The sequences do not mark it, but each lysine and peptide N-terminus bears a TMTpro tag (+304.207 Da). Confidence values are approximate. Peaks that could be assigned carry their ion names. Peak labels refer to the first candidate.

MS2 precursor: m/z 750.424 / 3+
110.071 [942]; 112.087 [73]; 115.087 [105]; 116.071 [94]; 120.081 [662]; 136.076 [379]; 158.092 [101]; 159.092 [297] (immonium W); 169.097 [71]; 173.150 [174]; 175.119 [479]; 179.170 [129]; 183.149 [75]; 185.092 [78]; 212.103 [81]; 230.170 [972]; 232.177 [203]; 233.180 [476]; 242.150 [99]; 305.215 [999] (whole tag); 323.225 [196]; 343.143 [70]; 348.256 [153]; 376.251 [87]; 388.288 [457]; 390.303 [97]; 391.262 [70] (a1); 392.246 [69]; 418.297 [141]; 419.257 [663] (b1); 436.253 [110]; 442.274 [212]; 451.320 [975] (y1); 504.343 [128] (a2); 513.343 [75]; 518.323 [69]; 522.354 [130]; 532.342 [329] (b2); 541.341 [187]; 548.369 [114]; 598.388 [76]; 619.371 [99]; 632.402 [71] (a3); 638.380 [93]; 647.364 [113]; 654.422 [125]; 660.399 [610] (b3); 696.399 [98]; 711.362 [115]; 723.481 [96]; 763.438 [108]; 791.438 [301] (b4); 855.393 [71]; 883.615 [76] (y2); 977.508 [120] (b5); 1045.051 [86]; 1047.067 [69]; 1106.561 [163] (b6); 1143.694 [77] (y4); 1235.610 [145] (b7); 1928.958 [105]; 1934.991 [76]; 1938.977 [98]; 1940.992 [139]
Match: NLQMWEEMKK - secure, 99%
Mods: only the fixed ones; Formula: C82[13C]21H168N18[15N]6O26S2; Calculated monoisotopic mass: 2248.2530 Da; Bonds covered: 9 of 9; Source protein: Bifunctional glutamate/proline--tRNA ligase (EPRS1, P07814); Organism: Homo sapiens; Precursor neutral mass: 2248.250 Da; Order not fixed by the main ion series: none

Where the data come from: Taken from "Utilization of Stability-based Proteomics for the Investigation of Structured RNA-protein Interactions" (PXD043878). Origin (species): Homo sapiens. Sample conditions: strain: LNCaP; material: nuclear lysate. Enzyme used for proteolysis: trypsin. Acquisition details: instrument Orbitrap Exploris 480, fragmentation HCD.